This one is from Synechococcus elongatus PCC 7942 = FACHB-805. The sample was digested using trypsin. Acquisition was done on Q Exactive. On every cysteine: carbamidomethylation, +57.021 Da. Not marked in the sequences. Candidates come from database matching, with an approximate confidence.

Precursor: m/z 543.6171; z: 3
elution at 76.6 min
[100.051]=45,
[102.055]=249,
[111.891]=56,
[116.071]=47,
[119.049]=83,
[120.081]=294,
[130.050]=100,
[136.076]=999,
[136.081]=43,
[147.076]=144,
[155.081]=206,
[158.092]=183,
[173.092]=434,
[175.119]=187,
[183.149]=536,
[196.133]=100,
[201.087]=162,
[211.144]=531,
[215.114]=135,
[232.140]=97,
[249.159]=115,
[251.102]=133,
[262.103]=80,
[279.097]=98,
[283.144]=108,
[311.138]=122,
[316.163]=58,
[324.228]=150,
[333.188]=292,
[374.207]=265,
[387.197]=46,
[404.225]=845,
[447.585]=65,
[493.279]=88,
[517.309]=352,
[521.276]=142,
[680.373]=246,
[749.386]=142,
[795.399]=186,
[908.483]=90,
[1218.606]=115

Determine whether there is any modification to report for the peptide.
None.

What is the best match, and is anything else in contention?
  AEPLYFLDYLATGR [almost certain]

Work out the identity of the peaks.
E immonium 102.055
F immonium 120.081
Y immonium 136.076
y1-NH3 158.092
a2 173.092
y1 175.119
internal PL-CO 183.149
b2 201.087
internal PL 211.144
y2-NH3 215.114
y2 232.140
internal DY-CO 251.102
internal DY 279.097
internal YF-CO 283.144
internal YF 311.138
y3-NH3 316.163
y3 333.188
internal PLY 374.207
y4-NH3 387.197
y4 404.225
y5 517.309
internal PLYF 521.276
y6 680.373
internal PLYFLD 749.386
y7 795.399
y8 908.483
y10 1218.606

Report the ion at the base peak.
m/z 136.076 is labelled Y immonium, which refers to the immonium ion of tyrosine.

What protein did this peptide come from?
Phosphoribosylformylglycinamidine cyclo-ligase (purM, Q31PY7), residues 94 to 107.